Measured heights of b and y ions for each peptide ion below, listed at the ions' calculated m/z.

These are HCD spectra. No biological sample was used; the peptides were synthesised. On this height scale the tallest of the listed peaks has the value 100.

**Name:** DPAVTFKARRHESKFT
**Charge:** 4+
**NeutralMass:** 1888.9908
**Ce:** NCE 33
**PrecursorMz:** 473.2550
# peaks
120.066 39 "y(1)"
213.087 30 "b(2)"
267.134 13 "y(2)"
284.124 24 "b(3)"
374.685 1 "y(6)^2"
383.193 2 "b(4)"
427.239 3 "b(11)^3"
469.593 9 "y(11)^3"
470.253 3 "b(12)^3"
482.261 3 "y(4)"
499.264 2 "b(13)^3"
503.276 47 "y(12)^3"
536.299 69 "y(13)^3"
559.978 100 "y(14)^3"
566.305 4 "y(9)^2"
590.985 1 "b(15)^3"
592.329 21 "y(15)^3"
630.352 4 "y(10)^2"
703.886 17 "y(11)^2"
754.410 38 "y(12)^2"
803.944 6 "y(13)^2"
839.463 4 "y(14)^2"
$$$$

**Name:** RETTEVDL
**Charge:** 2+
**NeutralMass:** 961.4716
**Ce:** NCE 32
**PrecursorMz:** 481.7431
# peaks
132.102 36 "y(1)"
247.129 31 "y(2)"
387.199 2 "b(3)"
488.246 7 "b(4)"
617.289 100 "b(5)"
716.357 31 "b(6)"
831.384 61 "b(7)"
$$$$

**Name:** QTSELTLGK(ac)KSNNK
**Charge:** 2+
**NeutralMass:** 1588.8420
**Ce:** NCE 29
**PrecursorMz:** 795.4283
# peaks
147.113 7 "y(1)"
230.114 26 "b(2)"
261.156 15 "y(2)"
375.199 7 "y(3)"
446.188 17 "b(4)"
462.231 33 "y(4)"
516.296 7 "y(9)^2"
559.272 8 "b(5)"
572.838 15 "y(10)^2"
590.326 24 "y(5)"
680.875 40 "y(12)^2"
722.376 7 "b(13)^2"
731.399 31 "y(13)^2"
760.431 19 "y(6)"
817.453 100 "y(7)"
930.537 57 "y(8)"
1031.584 84 "y(9)"
1144.668 37 "y(10)"
1273.711 9 "y(11)"
1360.743 35 "y(12)"
$$$$

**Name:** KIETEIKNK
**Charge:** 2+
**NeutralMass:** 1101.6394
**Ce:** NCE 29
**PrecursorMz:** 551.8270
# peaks
147.113 13 "y(1)"
242.186 16 "b(2)"
431.237 2 "y(7)^2"
487.779 2 "y(8)^2"
861.468 100 "y(7)"
956.541 10 "b(8)"
974.552 62 "y(8)"
$$$$

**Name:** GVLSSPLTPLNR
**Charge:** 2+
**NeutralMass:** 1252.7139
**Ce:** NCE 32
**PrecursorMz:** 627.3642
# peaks
157.097 18 "b(2)"
175.119 4 "y(1)"
270.181 16 "b(3)"
289.162 1 "y(2)"
357.213 5 "b(4)"
405.745 18 "y(7)^2"
444.245 3 "b(5)"
449.261 5 "y(8)^2"
499.299 36 "y(4)"
600.346 20 "y(5)"
713.430 8 "y(6)"
810.483 100 "y(7)"
897.515 28 "y(8)"
984.547 39 "y(9)"
1097.631 6 "y(10)"
$$$$

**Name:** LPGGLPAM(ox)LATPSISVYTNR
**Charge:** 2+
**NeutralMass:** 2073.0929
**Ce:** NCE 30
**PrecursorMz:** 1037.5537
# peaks
175.119 5 "y(1)"
211.144 5 "b(2)"
268.166 1 "b(3)"
289.162 3 "y(2)"
325.187 51 "b(4)"
390.210 5 "y(3)"
438.271 33 "b(5)"
553.273 11 "y(4)"
606.361 6 "b(7)"
652.341 4 "y(5)"
739.373 16 "y(6)"
753.396 9 "b(8)"
818.922 24 "y(15)^2"
852.457 4 "y(7)"
866.480 5 "b(9)"
875.464 4 "y(16)^2"
937.518 5 "b(10)"
939.489 3 "y(8)"
981.012 23 "y(19)^2"
1036.542 100 "y(9)"
1038.565 6 "b(11)"
1137.590 43 "y(10)"
1208.627 41 "y(11)"
1321.711 22 "y(12)"
1468.746 5 "y(13)"
1539.784 5 "y(14)"
1636.836 34 "y(15)"
1863.963 2 "y(18)"
$$$$

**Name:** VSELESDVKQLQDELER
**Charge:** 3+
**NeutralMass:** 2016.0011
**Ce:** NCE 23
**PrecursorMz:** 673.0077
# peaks
175.119 2 "y(1)"
187.108 28 "b(2)"
316.150 20 "b(3)"
395.190 4 "y(6)^2"
417.246 2 "y(3)"
429.234 16 "b(4)"
451.733 2 "y(7)^2"
515.762 2 "y(8)^2"
546.288 6 "y(4)"
558.277 16 "b(5)"
579.809 10 "y(9)^2"
614.825 4 "b(11)^2"
629.344 18 "y(10)^2"
661.315 20 "y(5)"
678.854 6 "b(12)^2"
686.857 16 "y(11)^2"
730.373 74 "y(12)^2"
736.367 4 "b(13)^2"
760.336 4 "b(7)"
789.374 16 "y(6)"
794.894 100 "y(13)^2"
851.436 70 "y(14)^2"
859.404 4 "b(8)"
902.458 4 "y(7)"
915.958 78 "y(15)^2"
959.474 72 "y(16)^2"
1030.516 4 "y(8)"
1115.558 2 "b(10)"
$$$$

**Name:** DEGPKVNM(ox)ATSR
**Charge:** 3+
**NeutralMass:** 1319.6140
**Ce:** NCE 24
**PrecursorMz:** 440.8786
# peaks
245.077 22 "b(2)"
262.151 3 "y(2)"
291.139 2 "y(5)^2"
302.098 3 "b(3)"
348.161 1 "y(6)^2"
363.199 14 "y(3)"
370.682 2 "b(7)^2"
434.236 14 "y(4)"
444.200 6 "b(8)^2"
461.742 3 "y(8)^2"
510.269 18 "y(9)^2"
538.779 100 "y(10)^2"
581.271 3 "y(5)"
603.301 2 "y(11)^2"
626.314 2 "b(6)"
695.314 4 "y(6)"
740.357 6 "b(7)"
794.383 4 "y(7)"
$$$$

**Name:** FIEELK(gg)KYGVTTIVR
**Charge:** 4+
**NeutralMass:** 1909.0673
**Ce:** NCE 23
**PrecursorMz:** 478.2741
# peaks
175.119 6 "y(1)"
194.139 13 "y(3)^2"
244.663 20 "y(4)^2"
261.160 40 "b(2)"
274.187 63 "y(2)"
295.187 32 "y(5)^2"
387.271 88 "y(3)"
390.202 11 "b(3)"
426.922 2 "y(10)^3"
437.737 1 "b(6)^2"
441.243 6 "b(10)^3"
464.617 4 "y(11)^3"
474.926 22 "b(11)^3"
488.319 100 "y(4)"
508.608 4 "b(12)^3"
518.811 7 "y(9)^2"
519.245 17 "b(4)"
550.646 32 "y(13)^3"
588.340 23 "y(14)^3"
589.367 43 "y(5)"
611.827 6 "b(9)^2"
632.329 14 "b(5)"
639.880 6 "y(10)^2"
661.361 21 "b(10)^2"
696.422 4 "y(11)^2"
711.885 14 "b(11)^2"
760.943 3 "y(12)^2"
762.409 18 "b(12)^2"
825.465 3 "y(13)^2"
874.467 6 "b(6)"
$$$$

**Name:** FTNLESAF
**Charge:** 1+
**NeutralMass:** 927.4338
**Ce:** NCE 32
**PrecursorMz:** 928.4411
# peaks
166.086 9 "y(1)"
237.123 5 "y(2)"
249.123 22 "b(2)"
363.166 100 "b(3)"
453.198 6 "y(4)"
476.250 29 "b(4)"
605.293 13 "b(5)"
$$$$

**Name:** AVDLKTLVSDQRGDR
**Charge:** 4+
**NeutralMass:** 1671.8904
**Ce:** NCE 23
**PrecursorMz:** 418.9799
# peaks
171.113 9 "b(2)"
175.119 4 "y(1)"
286.140 2 "b(3)"
316.167 26 "y(5)^2"
371.229 1 "b(7)^2"
417.197 13 "y(7)^2"
425.565 8 "y(11)^3"
463.260 14 "y(12)^3"
466.731 11 "y(8)^2"
500.267 1 "b(14)^3"
501.602 100 "y(13)^3"
523.273 5 "y(9)^2"
534.625 18 "y(14)^3"
573.797 19 "y(10)^2"
637.844 7 "y(11)^2"
741.451 2 "b(7)"
$$$$

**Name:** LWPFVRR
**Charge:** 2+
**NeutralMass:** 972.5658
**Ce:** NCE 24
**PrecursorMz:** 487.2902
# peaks
175.119 13 "y(1)"
300.171 23 "b(2)"
337.708 100 "y(5)^2"
430.748 15 "y(6)^2"
577.357 3 "y(4)"
674.410 50 "y(5)"
799.461 3 "b(6)"
$$$$

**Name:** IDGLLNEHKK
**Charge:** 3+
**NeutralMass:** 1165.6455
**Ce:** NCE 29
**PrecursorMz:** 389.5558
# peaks
147.113 26 "y(1)"
206.637 1 "y(3)^2"
229.118 16 "b(2)"
275.208 20 "y(2)"
286.140 55 "b(3)"
328.180 5 "y(5)^2"
384.722 43 "y(6)^2"
399.224 4 "b(4)"
412.267 27 "y(3)"
441.264 17 "y(7)^2"
469.775 68 "y(8)^2"
527.288 78 "y(9)^2"
541.309 17 "y(4)"
655.352 84 "y(5)"
768.436 100 "y(6)"
881.520 7 "y(7)"
938.542 1 "y(8)"
$$$$

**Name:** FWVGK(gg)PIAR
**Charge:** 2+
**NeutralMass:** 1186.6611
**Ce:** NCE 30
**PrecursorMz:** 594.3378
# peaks
175.119 5 "y(1)"
246.156 2 "y(2)"
334.155 57 "b(2)"
378.230 2 "y(6)^2"
427.764 12 "y(7)^2"
433.223 3 "b(3)"
456.293 31 "y(4)"
520.804 8 "y(8)^2"
698.431 7 "y(5)"
755.452 87 "y(6)"
854.521 100 "y(7)"
1040.600 3 "y(8)"
$$$$